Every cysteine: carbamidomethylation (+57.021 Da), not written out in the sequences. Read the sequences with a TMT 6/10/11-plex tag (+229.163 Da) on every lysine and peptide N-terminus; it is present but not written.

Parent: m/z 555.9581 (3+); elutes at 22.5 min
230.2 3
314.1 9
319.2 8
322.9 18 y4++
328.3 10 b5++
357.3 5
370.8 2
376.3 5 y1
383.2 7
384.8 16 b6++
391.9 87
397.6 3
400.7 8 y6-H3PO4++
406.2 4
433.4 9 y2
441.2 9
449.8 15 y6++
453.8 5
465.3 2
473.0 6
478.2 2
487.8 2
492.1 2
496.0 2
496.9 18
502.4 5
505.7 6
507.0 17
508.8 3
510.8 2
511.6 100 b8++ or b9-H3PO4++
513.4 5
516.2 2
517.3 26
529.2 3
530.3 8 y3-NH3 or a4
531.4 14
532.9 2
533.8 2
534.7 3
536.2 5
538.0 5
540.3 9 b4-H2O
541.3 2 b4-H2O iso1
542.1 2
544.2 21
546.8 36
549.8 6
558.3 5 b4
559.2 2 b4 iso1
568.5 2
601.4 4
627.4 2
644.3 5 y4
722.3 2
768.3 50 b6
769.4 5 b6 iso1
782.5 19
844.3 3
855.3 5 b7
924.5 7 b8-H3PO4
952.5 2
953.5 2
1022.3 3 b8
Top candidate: SGPSPLSS(ph)PNGK
Probability: 0.99
Chemical formula: C63[13C]8H119N16[15N]2O25P
Calculated monoisotopic mass: 1664.8540 Da
Precursor mass error: -0.9 ppm
Explained intensity: 43%
Bonds covered: 7 of 11
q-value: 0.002
From protein: Ankyrin repeat domain-containing protein 17 (ANKRD17, O75179)
Order taken from the database: S1-S4, P9-N10

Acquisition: Species sampled: Homo sapiens. Experimental condition: strain: HEK293T; material: cells; extract: phosphopeptide enrichment (Fe-NTA); fraction: 6. The peptides result from digestion with trypsin. Instrument = Orbitrap Fusion Lumos; fragmentation = CID. Fragment masses are of low resolution, good to about 0.5 m/z.